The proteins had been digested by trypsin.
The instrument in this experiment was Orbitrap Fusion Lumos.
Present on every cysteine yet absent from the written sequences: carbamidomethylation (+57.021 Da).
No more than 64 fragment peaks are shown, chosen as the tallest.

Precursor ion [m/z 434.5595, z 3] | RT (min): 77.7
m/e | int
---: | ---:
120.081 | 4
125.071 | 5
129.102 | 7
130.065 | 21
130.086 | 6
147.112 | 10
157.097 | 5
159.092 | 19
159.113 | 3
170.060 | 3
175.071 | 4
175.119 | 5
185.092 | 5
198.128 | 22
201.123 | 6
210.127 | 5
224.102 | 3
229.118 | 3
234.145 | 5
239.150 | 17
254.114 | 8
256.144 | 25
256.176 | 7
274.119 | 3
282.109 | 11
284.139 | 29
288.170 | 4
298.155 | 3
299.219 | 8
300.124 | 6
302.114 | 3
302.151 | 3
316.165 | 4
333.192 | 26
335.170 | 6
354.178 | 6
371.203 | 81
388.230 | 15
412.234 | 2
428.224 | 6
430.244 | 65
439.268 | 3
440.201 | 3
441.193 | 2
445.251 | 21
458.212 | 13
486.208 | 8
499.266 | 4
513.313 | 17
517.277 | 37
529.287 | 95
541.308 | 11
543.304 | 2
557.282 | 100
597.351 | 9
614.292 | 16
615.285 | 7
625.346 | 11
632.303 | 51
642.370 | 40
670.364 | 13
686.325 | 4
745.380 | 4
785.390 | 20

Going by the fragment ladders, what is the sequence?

The precursor appears at m/z 434.5595 with charge 3+; its neutral mass is 1300.657 Da.

Reading from the C-terminal end, the y series starts at water plus a proton (19.018):
y1 147.112: +128.094 = K
y2 333.192: +186.080 = W
y3 430.244: +97.052 = P
y4 517.277: +87.033 = S
y5 632.303: +115.026 = D
y6 745.380: +113.077 = L/I
Taking the last y ion from MH+ leaves 556.28 = a stretch that the mass alone does not identify

With a proton (1.007) as the starting point, the b ladder from the N-terminus reads:
b2 256.176: +255.169 = possibly R + V (order not shown)
b3 371.203: +115.027 = D
b4 557.282: +186.079 = W
b5 670.364: +113.082 = L/I
b6 785.390: +115.026 = D

What the steps support is <gap 255.169>DWLDSPWK; they leave the rest open. L is written for L/I.

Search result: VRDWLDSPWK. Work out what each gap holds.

255.169: VR, 255.170 by calculation
Total: 1300.656 Da calculated, 1300.657 Da from the precursor.

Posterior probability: 0.99
Assignments:
b2-NH3 2+ 120.081
y1-H2O 129.102
y1-NH3 130.086
y1 147.112
int SP-CO 157.097
Imm-W 159.092
int SP 185.092
int LD-CO 201.123
int LD 229.118
b2-NH3 239.150
int PW-CO 256.144
b2 256.176
int DW-CO 274.119
int PW 284.139
int DW 302.114
y2-NH3 316.165
y2 333.192
b3-NH3 354.178
b3 371.203
y3-H2O 412.234
y3 430.244
int RDW 458.212
y4-H2O 499.266
y4 517.277
a4 529.287
b4 557.282
y5-H2O 614.292
y5 632.303
a5 642.370
b5 670.364
y6 745.380
b6 785.390